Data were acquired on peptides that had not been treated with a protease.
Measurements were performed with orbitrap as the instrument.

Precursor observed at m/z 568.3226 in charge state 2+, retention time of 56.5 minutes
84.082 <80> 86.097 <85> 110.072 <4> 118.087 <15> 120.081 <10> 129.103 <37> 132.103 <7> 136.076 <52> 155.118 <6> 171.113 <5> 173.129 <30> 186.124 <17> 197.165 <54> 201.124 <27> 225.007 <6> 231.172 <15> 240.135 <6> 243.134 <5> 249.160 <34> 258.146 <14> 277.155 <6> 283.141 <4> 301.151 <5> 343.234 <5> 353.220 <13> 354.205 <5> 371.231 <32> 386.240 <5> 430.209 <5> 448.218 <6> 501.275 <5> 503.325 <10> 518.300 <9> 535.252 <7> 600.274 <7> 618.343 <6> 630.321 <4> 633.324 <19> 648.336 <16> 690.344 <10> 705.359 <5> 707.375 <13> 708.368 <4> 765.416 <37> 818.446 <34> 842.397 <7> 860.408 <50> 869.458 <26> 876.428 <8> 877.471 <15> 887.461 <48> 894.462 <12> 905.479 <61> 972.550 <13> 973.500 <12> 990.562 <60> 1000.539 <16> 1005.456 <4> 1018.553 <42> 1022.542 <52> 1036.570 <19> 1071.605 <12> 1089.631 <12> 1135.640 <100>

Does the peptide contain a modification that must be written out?
No.

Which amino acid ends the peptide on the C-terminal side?
Valine, symbol V.

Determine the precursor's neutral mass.
1134.631 Da, which is the difference m/z − 1.00728 multiplied by 2.

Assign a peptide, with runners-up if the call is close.
* LKEFDGKSLV | 99%

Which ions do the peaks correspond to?
84.082 (K-NH3 immonium) | 86.097 (L/I immonium) | 118.087 (y1) | 120.081 (F immonium) | 173.129 (int. SL-CO) | 186.124 (int. GK) | 201.124 (int. SL) | 231.172 (y2) | 240.135 (int. KE-H2O) | 258.146 (int. KE) | 301.151 (int. DGK) | 343.234 (a3) | 353.220 (b3-H2O) | 354.205 (b3-NH3) | 371.231 (b3) | 386.240 (int. GKSL) | 448.218 (int. FDGK) | 501.275 (b4-NH3) | 503.325 (y5) | 518.300 (b4) | 618.343 (y6) | 633.324 (b5) | 690.344 (b6) | 765.416 (y7) | 818.446 (b7) | 887.461 (b8-H2O) | 894.462 (y8) | 905.479 (b8) | 990.562 (a9) | 1000.539 (b9-H2O) | 1018.553 (b9) | 1022.542 (y9) | 1135.640 (p)